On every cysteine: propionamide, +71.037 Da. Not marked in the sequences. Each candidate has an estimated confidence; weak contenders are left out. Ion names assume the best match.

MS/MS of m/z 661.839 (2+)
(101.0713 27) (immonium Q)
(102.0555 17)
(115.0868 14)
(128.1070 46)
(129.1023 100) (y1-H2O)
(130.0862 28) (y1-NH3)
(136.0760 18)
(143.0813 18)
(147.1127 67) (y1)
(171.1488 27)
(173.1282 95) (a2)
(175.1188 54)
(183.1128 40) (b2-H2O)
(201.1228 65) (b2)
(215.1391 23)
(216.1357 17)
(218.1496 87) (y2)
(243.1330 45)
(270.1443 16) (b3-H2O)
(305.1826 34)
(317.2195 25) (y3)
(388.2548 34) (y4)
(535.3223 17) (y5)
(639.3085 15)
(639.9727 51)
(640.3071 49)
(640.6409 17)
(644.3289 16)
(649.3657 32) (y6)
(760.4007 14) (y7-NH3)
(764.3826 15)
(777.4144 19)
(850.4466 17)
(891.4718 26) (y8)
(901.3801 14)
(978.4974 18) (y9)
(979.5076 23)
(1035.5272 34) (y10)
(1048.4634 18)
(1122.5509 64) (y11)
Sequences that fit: {"VTSGSNQNFAVAK": "almost certain"}
Modifications: none
Monoisotopic mass: 1321.6626 Da
Bond coverage: 10 of 12
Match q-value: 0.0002
Protein: RCC1-like domain-containing protein (PANT1444_LOCUS11760, A0A7S0HK71)
Location: 555-567

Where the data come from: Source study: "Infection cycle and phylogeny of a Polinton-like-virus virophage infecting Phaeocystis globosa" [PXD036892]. The study isolates and characterises a virophage (PgVV-14T) that co-infects the alga Phaeocystis globosa together with the giant virus PgV-14T. Proteomics was done on purified viral particles, a virophage-only lysate, and infected versus control cells at early, middle and late infection (4, 6 and 8 h). Conditions of this sample: method: Q Exactive HF. Proteolytic enzyme: trypsin. Fragmentation technique: HCD.